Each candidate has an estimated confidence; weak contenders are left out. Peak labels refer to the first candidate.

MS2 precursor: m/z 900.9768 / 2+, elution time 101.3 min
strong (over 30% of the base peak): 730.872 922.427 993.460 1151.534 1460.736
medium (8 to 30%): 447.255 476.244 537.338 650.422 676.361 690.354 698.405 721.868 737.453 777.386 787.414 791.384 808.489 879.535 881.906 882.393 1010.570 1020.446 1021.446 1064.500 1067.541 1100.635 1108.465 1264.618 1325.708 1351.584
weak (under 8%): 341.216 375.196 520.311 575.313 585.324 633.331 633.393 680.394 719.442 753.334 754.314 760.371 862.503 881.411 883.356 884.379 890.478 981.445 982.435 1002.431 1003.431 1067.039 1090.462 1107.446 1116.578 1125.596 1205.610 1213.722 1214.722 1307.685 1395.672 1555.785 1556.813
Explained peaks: 375.196 = y3 +EAR, 476.244 = y4 +T, 575.313 = y5 +V, 676.361 = y6 +T, 791.384 = y7 +D, 922.427 = y8 +M, 993.460 = y9 +A, 1064.500 = y10 +A, 1151.534 = y11 +S, 1264.618 = y12 +L, 1460.736 = y14 +PV, 730.872 = y14++, 787.414 = y15++ +I, 341.216 = b3 +LNI, 537.338 = b5 +PV, 650.422 = b6 +L, 737.453 = b7 +S, 808.489 = b8 +A, 879.535 = b9 +A, 1010.570 = b10 +M, 1125.596 = b11 +D, 1325.708 = b13 +TV, 1555.785 = b15 +TE, 721.868 = y14-H2O++, 520.311 = b5-NH3, 633.393 = b6-NH3, 719.442 = b7-H2O, 862.503 = b9-NH3
Match: LNIPVLSAAMDTVTEAR
ID confidence: 0.99
Other contenders: none close
Chemical formula: C77H133N21O26S | Theoretical neutral mass: 1799.9451 Da | Precursor error: -3.4 ppm | Explained intensity: 66% | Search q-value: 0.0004 | Precursor neutral mass: 1799.939 Da

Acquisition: Proteins were proteolysed with trypsin. Instrument: LTQ Orbitrap Velos; fragmentation: CID.